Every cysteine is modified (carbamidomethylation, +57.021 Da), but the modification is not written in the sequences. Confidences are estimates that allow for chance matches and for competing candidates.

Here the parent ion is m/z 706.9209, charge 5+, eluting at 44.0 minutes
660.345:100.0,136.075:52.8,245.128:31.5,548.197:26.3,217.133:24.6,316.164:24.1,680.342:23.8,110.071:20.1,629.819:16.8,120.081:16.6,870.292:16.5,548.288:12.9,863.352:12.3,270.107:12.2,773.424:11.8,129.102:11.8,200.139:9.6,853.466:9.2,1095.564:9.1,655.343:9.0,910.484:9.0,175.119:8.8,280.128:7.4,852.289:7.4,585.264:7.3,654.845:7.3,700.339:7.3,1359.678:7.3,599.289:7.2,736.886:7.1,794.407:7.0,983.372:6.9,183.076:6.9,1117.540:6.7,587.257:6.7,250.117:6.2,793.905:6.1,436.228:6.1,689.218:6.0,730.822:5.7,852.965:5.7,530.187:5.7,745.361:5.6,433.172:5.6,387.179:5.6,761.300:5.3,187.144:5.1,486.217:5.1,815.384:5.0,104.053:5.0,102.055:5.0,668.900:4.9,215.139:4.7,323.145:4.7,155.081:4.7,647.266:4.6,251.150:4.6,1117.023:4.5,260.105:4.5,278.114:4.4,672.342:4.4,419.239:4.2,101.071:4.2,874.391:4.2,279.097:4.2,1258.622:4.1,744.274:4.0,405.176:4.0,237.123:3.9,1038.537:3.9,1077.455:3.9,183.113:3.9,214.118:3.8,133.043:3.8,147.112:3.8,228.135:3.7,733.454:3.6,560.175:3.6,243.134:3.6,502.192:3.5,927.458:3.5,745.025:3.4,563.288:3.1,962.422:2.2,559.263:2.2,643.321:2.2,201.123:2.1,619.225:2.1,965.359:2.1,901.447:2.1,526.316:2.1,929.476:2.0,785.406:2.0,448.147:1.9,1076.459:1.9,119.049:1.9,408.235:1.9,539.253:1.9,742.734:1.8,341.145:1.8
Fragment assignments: 175.119 y1 +R | 419.239 y3 +PF | 563.288 y5 +GS | 660.345 y6 +P | 773.424 y7 +I | 910.484 y8 +H | 1038.537 y10 +GA | 1095.564 y11 +G | 548.288 y11^2 | 1258.622 y12 +Y | 629.819 y12^2 | 1359.678 y13 +T | 680.342 y13^2 | 736.886 y14^2 +I | 793.905 y15^2 +N | 1117.023 y21^2 | 745.025 y21^3 | 870.292 b8 | 983.372 b9 +I | 245.128 y4-NH3^2 | 643.321 y6-NH3 | 560.175 b6-H2O | 689.218 b7-H2O | 852.289 b8-H2O | 965.359 b9-H2O | 155.081 PG internal | 187.144 IT-CO internal | 200.139 NI-CO internal | 214.118 VN internal | 215.139 IT internal | 228.135 NI internal | 251.150 HI internal | 270.107 PGD internal | 278.114 YGG internal | 279.097 DY internal | 316.164 PFA internal | 323.145 GGAH internal | 341.145 APGD internal | 433.172 PGDY internal | 448.147 CSAE internal | 548.197 PGDYD internal | 585.264 PFAPGD internal | 647.266 PGDYDV internal | 102.055 imm E | 110.071 imm H | 120.081 imm F | 133.043 imm C(cam) | 136.075 imm Y | 745.361 y21^3 13C | 794.407 y15^2 13C
ID: DGSCSAEYIPFAPGDYDVNITYGGAHIPGSPFR
Chance of being right: 90%
Modified residues: only the fixed ones
Elemental formula: C158H224N40O51S
Precursor mass error: -5.8 ppm
Explained intensity: 68%
Cleavages seen: 15 of 32
From protein: Filamin-B (FLNB, O75369)
Residues: 1380-1412
Protein's organism: Homo sapiens
Order taken from the database: D1-Y8, P10-A12, P13-V18, G24-A25, G29-S30, P31-F32

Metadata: This one is from Homo sapiens. Experimental condition: run type: fraction series; strain: HCCLM3; material: cells; health: hepatocellular carcinoma; method: Q Exactive, data-dependent LC-MS/MS. Frag. method: HCD.